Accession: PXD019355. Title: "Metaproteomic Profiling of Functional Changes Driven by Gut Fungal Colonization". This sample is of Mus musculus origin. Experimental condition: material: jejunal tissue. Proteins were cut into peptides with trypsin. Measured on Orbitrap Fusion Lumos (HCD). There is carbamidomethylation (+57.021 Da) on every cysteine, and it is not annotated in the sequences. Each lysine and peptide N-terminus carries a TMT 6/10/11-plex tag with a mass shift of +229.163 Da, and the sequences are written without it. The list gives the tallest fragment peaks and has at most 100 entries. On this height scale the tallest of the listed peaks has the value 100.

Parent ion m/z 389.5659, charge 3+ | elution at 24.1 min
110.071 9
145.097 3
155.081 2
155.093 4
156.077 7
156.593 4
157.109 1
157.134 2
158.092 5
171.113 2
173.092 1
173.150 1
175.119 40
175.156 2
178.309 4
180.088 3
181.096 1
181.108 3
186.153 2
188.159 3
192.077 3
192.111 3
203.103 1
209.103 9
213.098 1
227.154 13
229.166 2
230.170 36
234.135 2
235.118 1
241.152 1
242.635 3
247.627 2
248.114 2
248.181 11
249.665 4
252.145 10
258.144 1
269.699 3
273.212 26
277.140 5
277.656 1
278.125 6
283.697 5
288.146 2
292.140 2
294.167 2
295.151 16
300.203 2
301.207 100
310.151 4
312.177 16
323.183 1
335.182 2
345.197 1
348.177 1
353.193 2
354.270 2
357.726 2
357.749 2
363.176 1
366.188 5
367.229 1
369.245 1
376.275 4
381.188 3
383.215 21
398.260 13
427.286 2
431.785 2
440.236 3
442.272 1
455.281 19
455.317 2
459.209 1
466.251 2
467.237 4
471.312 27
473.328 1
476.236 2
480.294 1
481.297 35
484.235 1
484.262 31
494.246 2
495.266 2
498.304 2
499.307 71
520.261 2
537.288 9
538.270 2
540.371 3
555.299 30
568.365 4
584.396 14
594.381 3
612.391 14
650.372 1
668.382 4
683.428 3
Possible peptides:
1) APTLATAHR, almost certain
Share of listed intensity explained: 76%
Cleavages seen: 8 of 8
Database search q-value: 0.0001
Organism: Mus musculus
Stretches of unproven order: none
Fragment annotation:
ion	m/z
y1 +R	175.119
y2 +H	312.177
y2 2+	156.593
y3 +A	383.215
y3 2+	192.111
y4 +T	484.262
y4 2+	242.635
y5 +A	555.299
y6 +L	668.382
b1 +A	301.207
b2 +P	398.260
b3 +T	499.307
b4 +L	612.391
b5 +A	683.428
y1-H2O	157.109
y1-NH3	158.092
y2-H2O	294.167
y2-NH3	295.151
y3-NH3	366.188
y4-H2O	466.251
y4-NH3	467.237
y5-H2O	537.288
y5-NH3	538.270
y6-H2O	650.372
b3-H2O	481.297
b4-H2O	594.381
a1	273.212
a3	471.312
a4	584.396
AT-CO internal	145.097
AT-H2O internal	155.081
AT internal	173.092
AH-CO internal	181.108
AH internal	209.103
TAH-H2O internal	292.140
TAH internal	310.151
ATAH internal	381.188
immonium H	110.071
whole tag	230.170